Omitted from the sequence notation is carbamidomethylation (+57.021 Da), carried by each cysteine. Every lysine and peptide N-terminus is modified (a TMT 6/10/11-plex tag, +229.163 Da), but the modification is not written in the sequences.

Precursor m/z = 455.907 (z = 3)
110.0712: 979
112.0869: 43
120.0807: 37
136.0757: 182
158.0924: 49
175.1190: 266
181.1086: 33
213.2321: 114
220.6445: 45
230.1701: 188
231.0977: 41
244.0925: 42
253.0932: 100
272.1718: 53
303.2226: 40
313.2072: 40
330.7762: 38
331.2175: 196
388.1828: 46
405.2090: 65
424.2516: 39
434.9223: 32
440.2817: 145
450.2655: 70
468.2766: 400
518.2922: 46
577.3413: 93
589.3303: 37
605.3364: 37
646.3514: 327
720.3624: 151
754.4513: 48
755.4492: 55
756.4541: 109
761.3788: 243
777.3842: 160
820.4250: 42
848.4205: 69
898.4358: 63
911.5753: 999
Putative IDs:
- THHDGAITER | 99%
Modifications: only the fixed ones
Monoisotopic mass: 1364.7000 Da
Backbone bonds with an ion: 8 of 9
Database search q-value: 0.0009
From protein: Complement factor D (CFD, P00746)
Taxon: Homo sapiens
Observed mass: 1364.699 Da
Ions assigned: 110.0712 = imm. H, 112.0869 = imm. R-NH3, 158.0924 = y1-NH3, 175.1190 = y1, 230.1701 = whole tag, 231.0977 = int TE, 244.0925 = int DGA, 253.0932 = int HD, 303.2226 = a1, 331.2175 = b1, 388.1828 = y3-NH3, 405.2090 = y3, 440.2817 = a2, 450.2655 = b2-H2O, 468.2766 = b2, 518.2922 = y4, 577.3413 = a3, 589.3303 = y5, 605.3364 = b3, 646.3514 = y6, 720.3624 = b4, 761.3788 = y7, 777.3842 = b5, 820.4250 = a6, 848.4205 = b6, 898.4358 = y8

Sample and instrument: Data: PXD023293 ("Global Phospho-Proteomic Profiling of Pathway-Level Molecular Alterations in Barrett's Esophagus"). Organism of origin: Homo sapiens. Sample details: material: esophageal biopsy; multiplexed: Barrett's esophagus, paired adjacent normal and non-Barrett's control biopsies. Proteins were digested with trypsin. The peptides were measured on Q Exactive HF-X. Fragment m/z values are singly charged equivalents where a charge could be assigned, and as recorded otherwise.